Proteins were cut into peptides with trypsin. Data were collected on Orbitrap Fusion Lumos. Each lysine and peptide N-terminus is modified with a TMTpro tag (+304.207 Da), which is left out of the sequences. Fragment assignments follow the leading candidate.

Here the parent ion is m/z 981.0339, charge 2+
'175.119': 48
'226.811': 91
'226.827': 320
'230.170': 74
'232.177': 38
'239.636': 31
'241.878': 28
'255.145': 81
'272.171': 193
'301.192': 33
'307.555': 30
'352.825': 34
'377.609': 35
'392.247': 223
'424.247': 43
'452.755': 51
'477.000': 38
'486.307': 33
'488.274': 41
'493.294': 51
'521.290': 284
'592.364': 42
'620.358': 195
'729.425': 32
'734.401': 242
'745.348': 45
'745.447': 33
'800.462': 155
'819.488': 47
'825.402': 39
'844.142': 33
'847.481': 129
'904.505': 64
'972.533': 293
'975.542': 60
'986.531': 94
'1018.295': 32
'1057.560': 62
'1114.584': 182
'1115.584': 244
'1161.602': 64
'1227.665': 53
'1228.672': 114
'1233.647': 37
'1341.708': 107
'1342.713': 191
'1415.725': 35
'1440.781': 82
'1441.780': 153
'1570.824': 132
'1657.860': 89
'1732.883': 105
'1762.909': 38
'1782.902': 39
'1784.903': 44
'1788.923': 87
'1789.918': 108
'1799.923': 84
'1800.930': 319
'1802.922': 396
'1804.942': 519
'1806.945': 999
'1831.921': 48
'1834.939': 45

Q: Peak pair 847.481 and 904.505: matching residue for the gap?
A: Gap: 57.024 | Match: glycine (G) | Residue mass: 57.021

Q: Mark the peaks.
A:
175.12,y1
272.17,y2
486.31,y4
729.43,y7
800.46,y8
986.53,y10
1057.56,y11
1114.58,y12
1227.67,y13
1341.71,y14
1440.78,y15
392.25,b1
521.29,b2
620.36,b3
734.40,b4
847.48,b5
904.51,b6
975.54,b7
1161.60,b9
255.15,y2-NH3
493.29,a2
592.36,a3
819.49,a5
972.53,prec-NH3++
1115.58,y12 isotope

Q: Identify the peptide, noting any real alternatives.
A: SEVNLGAGEAGSVTIPR
Match probability: 99%

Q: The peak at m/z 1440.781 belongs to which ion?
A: m/z 1440.781 represents y15, namely the last 15 residues (VNLGAGEAGSVTIPR), charge 1+.

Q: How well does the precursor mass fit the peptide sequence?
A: Error -0.9 ppm vs. calculated m/z 981.0348.

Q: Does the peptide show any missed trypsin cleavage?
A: Zero missed sites.